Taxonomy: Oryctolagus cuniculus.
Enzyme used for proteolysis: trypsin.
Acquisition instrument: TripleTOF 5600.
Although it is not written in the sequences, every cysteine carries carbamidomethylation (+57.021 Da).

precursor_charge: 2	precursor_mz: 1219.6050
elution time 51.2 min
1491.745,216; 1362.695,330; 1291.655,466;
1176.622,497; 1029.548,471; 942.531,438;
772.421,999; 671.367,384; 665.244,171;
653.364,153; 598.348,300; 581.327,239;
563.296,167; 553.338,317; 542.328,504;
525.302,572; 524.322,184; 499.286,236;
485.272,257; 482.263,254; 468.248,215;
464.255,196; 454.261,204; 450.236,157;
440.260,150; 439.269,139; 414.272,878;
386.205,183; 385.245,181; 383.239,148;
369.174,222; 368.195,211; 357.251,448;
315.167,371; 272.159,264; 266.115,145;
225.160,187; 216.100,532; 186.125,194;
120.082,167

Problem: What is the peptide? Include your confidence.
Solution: LGITNVFSDEADFSGITEQGPLK
Confidence: 0.99

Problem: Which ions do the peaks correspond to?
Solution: {"y3": 357.25, "y4": 414.27, "y5": 542.33, "y6": 671.37, "y7": 772.42, "y9": 942.53, "y10": 1029.55, "y11": 1176.62, "y12": 1291.66, "y13": 1362.70, "y14": 1491.75, "b4": 385.25, "b5": 499.29, "b6": 598.35, "y5-NH3": 525.30, "y6-H2O": 653.36, "b5-NH3": 482.26, "b6-NH3": 581.33, "int(TN)": 216.10, "int(GIT)": 272.16, "int(TNV)": 315.17, "int(GITN)": 386.21, "imm(F)": 120.08}

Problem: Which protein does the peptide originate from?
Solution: Serpin domain-containing protein (G1U8K1), residues 329 to 351 (shared; other genes: 1).

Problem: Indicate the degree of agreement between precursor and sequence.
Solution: With a calculated m/z of 1219.6079, the error comes to -2.4 ppm.